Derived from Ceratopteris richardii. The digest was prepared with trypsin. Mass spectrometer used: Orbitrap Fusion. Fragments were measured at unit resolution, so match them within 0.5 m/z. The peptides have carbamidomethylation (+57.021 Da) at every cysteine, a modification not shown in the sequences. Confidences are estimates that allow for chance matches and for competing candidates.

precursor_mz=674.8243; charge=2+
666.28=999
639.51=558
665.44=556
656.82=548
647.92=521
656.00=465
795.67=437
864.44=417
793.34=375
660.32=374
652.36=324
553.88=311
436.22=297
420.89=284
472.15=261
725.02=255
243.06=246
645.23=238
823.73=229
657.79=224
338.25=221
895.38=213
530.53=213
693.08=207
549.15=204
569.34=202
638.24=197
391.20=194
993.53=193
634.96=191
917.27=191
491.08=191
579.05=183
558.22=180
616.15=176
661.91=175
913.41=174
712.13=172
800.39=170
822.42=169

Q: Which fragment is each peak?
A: {"b2": 243.06, "b3-H2O": 338.25, "y3": 436.22, "y4": 549.15, "y9++": 553.88, "precursor-H2O++": 666.28, "y6": 793.34, "b7": 800.39, "y7": 864.44, "b8-H2O": 895.38, "b8": 913.41, "y8": 993.53}

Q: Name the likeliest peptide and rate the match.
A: ELIEADEIM[+15.9949]NR, 0.99

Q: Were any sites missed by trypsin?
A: No missed sites.